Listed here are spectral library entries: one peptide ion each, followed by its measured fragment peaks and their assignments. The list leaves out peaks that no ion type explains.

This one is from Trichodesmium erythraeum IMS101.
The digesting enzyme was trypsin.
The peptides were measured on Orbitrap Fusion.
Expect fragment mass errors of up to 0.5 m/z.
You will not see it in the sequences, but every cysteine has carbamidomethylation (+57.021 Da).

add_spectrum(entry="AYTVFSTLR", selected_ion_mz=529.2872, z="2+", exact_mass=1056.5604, data=[(136.06, 59, "immonium Y"), (175.14, 22, "y1"), (207.10, 47, "a2"), (235.09, 22, "b2"), (318.08, 26, "b3-H2O"), (336.11, 10, "b3"), (389.21, 13, "y3"), (476.23, 31, "y4"), (606.22, 8, "y5-NH3"), (623.30, 100, "y5"), (624.28, 32, "y5 isotope"), (722.40, 44, "y6"), (723.37, 17, "y6 isotope"), (823.42, 76, "y7"), (824.43, 28, "y7 isotope")])
Chance of being right: 0.99